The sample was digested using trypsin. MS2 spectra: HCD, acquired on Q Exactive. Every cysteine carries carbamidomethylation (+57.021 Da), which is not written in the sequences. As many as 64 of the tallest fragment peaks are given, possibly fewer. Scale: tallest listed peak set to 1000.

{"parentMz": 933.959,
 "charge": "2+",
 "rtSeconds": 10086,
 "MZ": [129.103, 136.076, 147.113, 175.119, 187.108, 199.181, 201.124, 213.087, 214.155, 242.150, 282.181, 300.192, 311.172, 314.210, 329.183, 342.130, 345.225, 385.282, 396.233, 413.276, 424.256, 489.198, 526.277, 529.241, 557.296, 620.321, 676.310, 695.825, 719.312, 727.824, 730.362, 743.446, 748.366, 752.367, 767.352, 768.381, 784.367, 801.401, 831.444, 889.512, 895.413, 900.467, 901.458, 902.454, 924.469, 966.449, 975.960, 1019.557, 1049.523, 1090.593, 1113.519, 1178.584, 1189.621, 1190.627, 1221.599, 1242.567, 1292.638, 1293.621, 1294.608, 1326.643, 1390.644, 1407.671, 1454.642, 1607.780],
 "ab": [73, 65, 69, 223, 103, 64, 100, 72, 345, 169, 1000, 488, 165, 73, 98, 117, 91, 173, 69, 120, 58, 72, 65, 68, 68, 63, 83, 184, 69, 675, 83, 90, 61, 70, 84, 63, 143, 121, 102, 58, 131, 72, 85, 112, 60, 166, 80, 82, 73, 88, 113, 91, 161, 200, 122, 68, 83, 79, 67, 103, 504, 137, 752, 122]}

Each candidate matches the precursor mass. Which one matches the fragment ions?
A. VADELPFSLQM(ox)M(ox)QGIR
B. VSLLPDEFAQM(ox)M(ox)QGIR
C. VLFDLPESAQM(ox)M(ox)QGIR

The answer is VSLLPDEFAQM(ox)M(ox)QGIR, option B.

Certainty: 99%
Fragment assignments: b3-H2O+ at 282.181; y12+ at 1454.642; y12++ at 727.824; y12-CH4SO+ at 1390.644; b3+ at 300.192; y1+ at 175.119; y12-CH4SO++ at 695.825; a4+ at 385.282; y8+ at 966.449; y13++ at 784.367; y7+ at 895.413; b4+ at 413.276; int(PDE) at 342.130; y9+ at 1113.519; y8-CH4SO+ at 902.454; b2+ at 187.108; int(SL) at 201.124; y3+ at 345.225; y6+ at 767.352; int(SLL) at 314.210; y9-CH4SO+ at 1049.523; int(PDEF) at 489.198; int(PD) at 213.087; y13-CH4SO++ at 752.367; y12-NH3++ at 719.312; y10+ at 1242.567; y5+ at 620.321